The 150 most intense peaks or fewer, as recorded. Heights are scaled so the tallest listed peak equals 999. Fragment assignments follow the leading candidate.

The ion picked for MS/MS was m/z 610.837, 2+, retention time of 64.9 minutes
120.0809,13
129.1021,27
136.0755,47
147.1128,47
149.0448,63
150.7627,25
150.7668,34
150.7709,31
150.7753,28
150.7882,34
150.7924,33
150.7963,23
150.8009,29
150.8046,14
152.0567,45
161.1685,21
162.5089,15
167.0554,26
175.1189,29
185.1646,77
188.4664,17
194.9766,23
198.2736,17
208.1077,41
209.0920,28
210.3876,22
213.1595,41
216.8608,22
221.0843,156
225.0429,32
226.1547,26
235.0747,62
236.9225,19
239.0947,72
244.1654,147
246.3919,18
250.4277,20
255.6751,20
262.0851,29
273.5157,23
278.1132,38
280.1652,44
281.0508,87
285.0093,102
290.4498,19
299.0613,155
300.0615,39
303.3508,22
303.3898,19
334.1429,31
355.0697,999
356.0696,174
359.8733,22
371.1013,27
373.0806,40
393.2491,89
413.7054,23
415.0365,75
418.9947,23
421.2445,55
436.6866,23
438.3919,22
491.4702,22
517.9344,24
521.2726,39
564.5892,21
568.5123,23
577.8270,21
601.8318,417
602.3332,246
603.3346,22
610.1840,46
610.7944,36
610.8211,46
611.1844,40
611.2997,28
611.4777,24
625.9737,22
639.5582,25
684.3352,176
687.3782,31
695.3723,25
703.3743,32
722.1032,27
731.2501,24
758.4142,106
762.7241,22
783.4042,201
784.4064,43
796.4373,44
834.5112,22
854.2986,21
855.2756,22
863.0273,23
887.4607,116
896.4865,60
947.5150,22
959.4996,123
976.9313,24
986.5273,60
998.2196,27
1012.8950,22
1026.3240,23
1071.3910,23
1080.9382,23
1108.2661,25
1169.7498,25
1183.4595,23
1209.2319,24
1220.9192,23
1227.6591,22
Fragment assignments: y1 at 147.1128, y2 at 244.1654, y4 at 521.2726, y5 at 684.3352, y6 at 783.4042, y7 at 896.4865, y1-H2O at 129.1021, y2-H2O at 226.1547, b2-H2O at 208.1077, b2-NH3 at 209.0920, b4-NH3 at 421.2445, b7-H2O at 796.4373, b8-H2O at 959.4996, parent-H2O++ at 601.8318, Y immonium at 136.0755, parent-H2O++ isotope at 602.3332, y6 isotope at 784.4064
Peptide call: QPVIVYNYPK
Chance of being right: 0.99
Calculated mass: 1219.6601 Da; Intensity explained: 28%; Cleavages seen: 6 of 9; Source protein: asparagine--tRNA ligase (CHLRE_03g193800v5, A0A2K3DYJ4); Protein positions: 386-395; Species: Chlamydomonas reinhardtii; Measured neutral mass: 1219.659 Da; Order not shown by the fragments: Q1-V3, N7-Y8

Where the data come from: Taxon: Chlamydomonas reinhardtii. Sample conditions: material: soluble secretome of mating gametes; extract: SDS-PAGE gel slice, tryptic digest. Protease used: trypsin. Spectra from Orbitrap Fusion.